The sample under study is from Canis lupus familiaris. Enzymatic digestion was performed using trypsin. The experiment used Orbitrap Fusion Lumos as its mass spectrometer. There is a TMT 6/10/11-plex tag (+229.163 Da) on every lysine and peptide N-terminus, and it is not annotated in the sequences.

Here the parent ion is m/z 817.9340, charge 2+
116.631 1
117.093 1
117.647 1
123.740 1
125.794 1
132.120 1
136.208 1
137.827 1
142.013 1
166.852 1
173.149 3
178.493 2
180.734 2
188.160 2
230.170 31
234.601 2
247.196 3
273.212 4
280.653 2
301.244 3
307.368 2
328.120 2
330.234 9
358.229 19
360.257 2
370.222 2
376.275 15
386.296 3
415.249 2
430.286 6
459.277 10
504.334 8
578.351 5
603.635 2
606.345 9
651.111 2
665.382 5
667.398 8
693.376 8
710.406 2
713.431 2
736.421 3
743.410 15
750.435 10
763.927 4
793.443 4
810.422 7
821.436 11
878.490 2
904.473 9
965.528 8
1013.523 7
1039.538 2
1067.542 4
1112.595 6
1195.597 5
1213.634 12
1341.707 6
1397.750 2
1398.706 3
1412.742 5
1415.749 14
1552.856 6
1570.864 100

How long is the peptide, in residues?
It contains 9 residues.

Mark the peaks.
230.170 = intact tag | 358.229 = b1 | 376.275 = y1 | 1213.634 = y8-CH4SO | 821.436 = b5 | 750.435 = y4-CH4SO | 459.277 = b2 | 606.345 = b3 | 330.234 = a1 | 904.473 = b6-CH4SO | 504.334 = y2 | 693.376 = b4 | 667.398 = y3 | 965.528 = y6-CH4SO | 1112.595 = y7-CH4SO | 665.382 = a4 | 1195.597 = b8-CH4SO | 578.351 = a3 | 793.443 = a5 | 1067.542 = b7-CH4SO | 878.490 = y5-CH4SO

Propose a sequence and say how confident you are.
* QTFSQM(ox)YQK - firm, 99%

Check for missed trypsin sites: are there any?
There are none.

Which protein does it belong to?
Annexin (ANXA7, A0A8P0P6I7), residues 458 to 466 (other genes whose proteins hold it: 2).